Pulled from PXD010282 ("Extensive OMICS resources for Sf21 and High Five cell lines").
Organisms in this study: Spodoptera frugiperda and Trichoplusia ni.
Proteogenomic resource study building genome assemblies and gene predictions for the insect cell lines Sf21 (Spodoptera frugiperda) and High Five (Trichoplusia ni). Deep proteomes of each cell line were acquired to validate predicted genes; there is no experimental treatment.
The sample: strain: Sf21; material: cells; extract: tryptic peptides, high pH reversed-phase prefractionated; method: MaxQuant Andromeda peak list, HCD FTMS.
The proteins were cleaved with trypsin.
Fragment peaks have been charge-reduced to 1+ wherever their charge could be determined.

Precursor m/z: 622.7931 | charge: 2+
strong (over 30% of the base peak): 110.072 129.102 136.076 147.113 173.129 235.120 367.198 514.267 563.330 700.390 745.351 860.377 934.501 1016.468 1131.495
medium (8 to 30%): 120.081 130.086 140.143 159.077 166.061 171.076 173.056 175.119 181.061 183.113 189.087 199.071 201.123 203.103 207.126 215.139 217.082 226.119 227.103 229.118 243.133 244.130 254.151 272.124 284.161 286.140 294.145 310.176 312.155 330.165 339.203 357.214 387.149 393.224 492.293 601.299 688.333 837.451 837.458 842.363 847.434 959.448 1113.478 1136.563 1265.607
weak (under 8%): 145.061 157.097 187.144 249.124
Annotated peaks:
860.377 y8
1131.495 y11
745.351 y7
129.102 y1-H2O
367.198 y3
147.113 y1
514.267 y4
136.076 immonium Y
1016.468 y10
120.081 immonium F
601.299 y5
272.124 internal N[+0.9840]GV
130.086 y1-NH3
201.123 a2
310.176 y2
229.118 b2
688.333 y6
1113.478 y11-H2O
959.448 y9
387.149 internal N[+0.9840]GVD
173.056 internal N[+0.9840]G
842.363 y8-H2O
286.140 b3
145.061 internal GS
157.097 internal GV
Candidate: IN[+0.9840]GVDGSSFGYK
Conf.: almost certain, 99%
Other possibilities: none
Modified residues: deamidation on N2
Monoisotopic mass: 1243.5721 Da
Source protein: long-chain-fatty-acid--CoA ligase (LOC118276331, A0A9R0DWJ4)
Measured neutral mass: 1243.572 Da
Stretches of unproven order: none